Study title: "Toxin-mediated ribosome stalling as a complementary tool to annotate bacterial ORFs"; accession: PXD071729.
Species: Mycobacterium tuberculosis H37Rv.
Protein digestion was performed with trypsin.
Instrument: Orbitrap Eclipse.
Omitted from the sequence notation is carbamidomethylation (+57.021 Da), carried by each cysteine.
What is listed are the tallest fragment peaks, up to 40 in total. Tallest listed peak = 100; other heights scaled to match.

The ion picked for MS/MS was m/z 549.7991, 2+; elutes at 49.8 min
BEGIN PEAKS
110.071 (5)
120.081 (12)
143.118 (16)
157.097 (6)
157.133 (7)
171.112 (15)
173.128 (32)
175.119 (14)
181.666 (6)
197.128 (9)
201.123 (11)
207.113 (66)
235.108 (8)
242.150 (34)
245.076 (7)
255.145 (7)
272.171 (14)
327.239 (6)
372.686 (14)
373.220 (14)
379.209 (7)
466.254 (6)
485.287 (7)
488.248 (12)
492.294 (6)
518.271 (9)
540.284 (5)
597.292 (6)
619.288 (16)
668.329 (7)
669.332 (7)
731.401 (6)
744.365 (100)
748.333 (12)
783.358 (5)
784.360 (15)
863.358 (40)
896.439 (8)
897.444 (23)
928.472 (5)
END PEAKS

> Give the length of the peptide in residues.
A total of 10 residues.

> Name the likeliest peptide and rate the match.
GLAIPESQQR
Certainty: firm, 99%

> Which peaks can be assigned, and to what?
143.12 → a2
171.11 → b2
175.12 → y1
242.15 → b3
372.69 → y6++
518.27 → y4
744.37 → y6
928.47 → y8
Apparently also in the isolation window: TVLDAMGHPR, 2+, precursor 548.78. Ions: b2 201.12, y2 272.17, y4 466.25, y5 597.29, y6 668.33, y7 783.36, y8 896.44